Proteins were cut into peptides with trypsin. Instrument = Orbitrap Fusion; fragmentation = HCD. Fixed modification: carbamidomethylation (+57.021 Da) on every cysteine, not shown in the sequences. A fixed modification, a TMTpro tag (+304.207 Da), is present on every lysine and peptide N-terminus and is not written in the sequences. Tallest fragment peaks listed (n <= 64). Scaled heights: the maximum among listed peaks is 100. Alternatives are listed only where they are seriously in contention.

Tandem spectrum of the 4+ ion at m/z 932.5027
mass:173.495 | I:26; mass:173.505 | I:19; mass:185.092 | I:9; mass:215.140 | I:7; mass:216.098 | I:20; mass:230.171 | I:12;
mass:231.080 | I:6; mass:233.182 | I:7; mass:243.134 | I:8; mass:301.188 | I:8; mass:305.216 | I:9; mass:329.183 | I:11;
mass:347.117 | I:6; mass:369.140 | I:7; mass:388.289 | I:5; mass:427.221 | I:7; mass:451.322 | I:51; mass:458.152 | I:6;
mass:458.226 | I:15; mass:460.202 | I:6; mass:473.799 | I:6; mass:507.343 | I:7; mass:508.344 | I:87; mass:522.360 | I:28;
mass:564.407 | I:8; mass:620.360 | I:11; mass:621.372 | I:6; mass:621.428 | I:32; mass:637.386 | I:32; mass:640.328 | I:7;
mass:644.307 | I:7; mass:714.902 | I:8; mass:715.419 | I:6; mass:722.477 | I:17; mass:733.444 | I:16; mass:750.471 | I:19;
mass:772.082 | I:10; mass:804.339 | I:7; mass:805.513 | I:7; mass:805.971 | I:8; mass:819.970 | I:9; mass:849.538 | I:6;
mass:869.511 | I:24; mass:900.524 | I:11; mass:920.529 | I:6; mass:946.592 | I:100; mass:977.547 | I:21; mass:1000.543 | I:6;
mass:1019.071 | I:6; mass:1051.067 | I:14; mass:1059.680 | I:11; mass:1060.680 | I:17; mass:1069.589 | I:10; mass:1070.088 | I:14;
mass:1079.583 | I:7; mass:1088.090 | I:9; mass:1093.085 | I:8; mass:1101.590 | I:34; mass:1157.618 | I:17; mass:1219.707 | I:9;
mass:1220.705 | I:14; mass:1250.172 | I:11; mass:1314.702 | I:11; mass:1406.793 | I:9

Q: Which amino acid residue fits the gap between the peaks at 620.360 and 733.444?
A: Spacing 113.084 -> leucine or isoleucine (L/I), residue mass 113.084.

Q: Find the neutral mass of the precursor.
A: 3725.982 Da. Working: subtract the proton mass 1.00728 from the m/z, then multiply by 4.

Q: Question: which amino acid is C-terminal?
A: Lysine, symbol K.

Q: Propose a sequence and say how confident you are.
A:
  DVTLPLEAERPLVTDM[Oxidation]TPSLETEM[Oxidation]TLGK: 90%

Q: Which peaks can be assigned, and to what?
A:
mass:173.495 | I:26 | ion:?; mass:173.505 | I:19 | ion:?; mass:185.092 | I:9 | ion:?; mass:215.140 | I:7 | ion:?; mass:216.098 | I:20 | ion:?; mass:230.171 | I:12 | ion:?;
mass:231.080 | I:6 | ion:?; mass:233.182 | I:7 | ion:?; mass:243.134 | I:8 | ion:?; mass:301.188 | I:8 | ion:?; mass:305.216 | I:9 | ion:intact tag; mass:329.183 | I:11 | ion:?;
mass:347.117 | I:6 | ion:?; mass:369.140 | I:7 | ion:?; mass:388.289 | I:5 | ion:?; mass:427.221 | I:7 | ion:int. PSLE; mass:451.322 | I:51 | ion:y1; mass:458.152 | I:6 | ion:?;
mass:458.226 | I:15 | ion:?; mass:460.202 | I:6 | ion:?; mass:473.799 | I:6 | ion:?; mass:507.343 | I:7 | ion:?; mass:508.344 | I:87 | ion:y2; mass:522.360 | I:28 | ion:?;
mass:564.407 | I:8 | ion:?; mass:620.360 | I:11 | ion:b3; mass:621.372 | I:6 | ion:?; mass:621.428 | I:32 | ion:y3; mass:637.386 | I:32 | ion:?; mass:640.328 | I:7 | ion:?;
mass:644.307 | I:7 | ion:?; mass:714.902 | I:8 | ion:b10++; mass:715.419 | I:6 | ion:?; mass:722.477 | I:17 | ion:y4; mass:733.444 | I:16 | ion:b4; mass:750.471 | I:19 | ion:?;
mass:772.082 | I:10 | ion:?; mass:804.339 | I:7 | ion:?; mass:805.513 | I:7 | ion:y5-CH4SO; mass:805.971 | I:8 | ion:?; mass:819.970 | I:9 | ion:b12++; mass:849.538 | I:6 | ion:?;
mass:869.511 | I:24 | ion:y5; mass:900.524 | I:11 | ion:?; mass:920.529 | I:6 | ion:?; mass:946.592 | I:100 | ion:?; mass:977.547 | I:21 | ion:b15++; mass:1000.543 | I:6 | ion:?;
mass:1019.071 | I:6 | ion:?; mass:1051.067 | I:14 | ion:b16++; mass:1059.680 | I:11 | ion:?; mass:1060.680 | I:17 | ion:?; mass:1069.589 | I:10 | ion:?; mass:1070.088 | I:14 | ion:?;
mass:1079.583 | I:7 | ion:?; mass:1088.090 | I:9 | ion:?; mass:1093.085 | I:8 | ion:b17-NH3++; mass:1101.590 | I:34 | ion:b17++; mass:1157.618 | I:17 | ion:?; mass:1219.707 | I:9 | ion:?;
mass:1220.705 | I:14 | ion:?; mass:1250.172 | I:11 | ion:b20++; mass:1314.702 | I:11 | ion:b21++; mass:1406.793 | I:9 | ion:?

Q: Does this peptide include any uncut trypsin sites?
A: The peptide contains none.